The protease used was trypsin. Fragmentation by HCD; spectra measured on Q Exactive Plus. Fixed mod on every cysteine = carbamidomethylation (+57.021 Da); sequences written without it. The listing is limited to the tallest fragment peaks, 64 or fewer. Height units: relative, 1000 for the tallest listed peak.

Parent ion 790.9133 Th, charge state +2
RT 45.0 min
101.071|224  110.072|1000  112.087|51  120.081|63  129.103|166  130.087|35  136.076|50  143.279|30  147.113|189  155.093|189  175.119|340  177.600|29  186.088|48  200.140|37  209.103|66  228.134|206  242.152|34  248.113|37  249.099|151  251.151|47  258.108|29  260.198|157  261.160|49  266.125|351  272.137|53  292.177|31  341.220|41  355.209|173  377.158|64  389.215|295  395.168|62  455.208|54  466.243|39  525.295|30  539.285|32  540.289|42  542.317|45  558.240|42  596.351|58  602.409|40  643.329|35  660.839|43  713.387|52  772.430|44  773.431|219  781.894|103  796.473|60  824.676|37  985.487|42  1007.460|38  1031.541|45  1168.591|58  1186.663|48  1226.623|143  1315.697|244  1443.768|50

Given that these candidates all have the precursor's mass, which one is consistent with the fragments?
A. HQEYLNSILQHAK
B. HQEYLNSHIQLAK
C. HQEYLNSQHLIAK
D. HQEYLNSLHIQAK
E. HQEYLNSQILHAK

Selected: A, HQEYLNSILQHAK. Counting the matched b and y ions gives 12 for A, 8 for B, 8 for C, 10 for D and 10 for E.

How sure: near certain, 99%
Peaks accounted for: y1 147.113 | y3 355.209 | y5 596.351 | y7 796.473 | y10 1186.663 | y11 1315.697 | y12 1443.768 | b2 266.125 | b3 395.168 | b4 558.240 | b8 985.487 | b10 1226.623 | y1-H2O 129.103 | y1-NH3 130.087 | y2-H2O 200.140 | y4-NH3 466.243 | y12-H2O(2+) 713.387 | b2-H2O 248.113 | b2-NH3 249.099 | b3-H2O 377.158 | int(HA) 209.103 | int(LN) 228.134 | int(LQ) 242.152 | int(QE) 258.108 | immonium Q 101.071 | immonium H 110.072 | immonium Y 136.076